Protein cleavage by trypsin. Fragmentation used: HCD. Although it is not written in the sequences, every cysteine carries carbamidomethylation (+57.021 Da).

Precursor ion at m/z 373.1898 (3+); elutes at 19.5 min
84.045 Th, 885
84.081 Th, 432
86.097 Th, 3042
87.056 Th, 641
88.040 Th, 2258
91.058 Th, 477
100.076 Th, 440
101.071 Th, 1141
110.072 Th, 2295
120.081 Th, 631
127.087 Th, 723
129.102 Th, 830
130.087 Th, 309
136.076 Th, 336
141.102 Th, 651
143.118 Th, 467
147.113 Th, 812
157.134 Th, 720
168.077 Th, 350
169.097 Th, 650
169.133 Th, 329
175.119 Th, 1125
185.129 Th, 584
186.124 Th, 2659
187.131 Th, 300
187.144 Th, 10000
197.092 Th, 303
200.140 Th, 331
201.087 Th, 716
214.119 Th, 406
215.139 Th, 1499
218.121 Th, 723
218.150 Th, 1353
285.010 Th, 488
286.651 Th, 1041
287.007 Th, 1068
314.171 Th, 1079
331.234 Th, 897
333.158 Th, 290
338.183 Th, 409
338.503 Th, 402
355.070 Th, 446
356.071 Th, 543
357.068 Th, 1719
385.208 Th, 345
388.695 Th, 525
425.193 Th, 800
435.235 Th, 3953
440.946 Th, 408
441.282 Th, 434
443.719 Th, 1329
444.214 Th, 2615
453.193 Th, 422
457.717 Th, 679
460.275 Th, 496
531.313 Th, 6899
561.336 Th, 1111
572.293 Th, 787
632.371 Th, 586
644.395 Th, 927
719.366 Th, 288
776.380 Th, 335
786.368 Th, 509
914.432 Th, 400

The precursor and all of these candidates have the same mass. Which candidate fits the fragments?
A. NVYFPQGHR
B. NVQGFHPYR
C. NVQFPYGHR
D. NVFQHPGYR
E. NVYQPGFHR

(B)

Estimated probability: 0.99
Ions assigned:
175.119  y1
338.183  y2
435.235  y3
218.121  y3^2
572.293  y4
286.651  y4^2
719.366  y5
776.380  y6
388.695  y6^2
214.119  b2
444.214  y7-NH3^2
197.092  b2-NH3
333.158  b6-H2O^2
87.056  a1
186.124  a2
84.045  immonium Q-NH3
101.071  immonium Q
110.072  immonium H
120.081  immonium F
136.076  immonium Y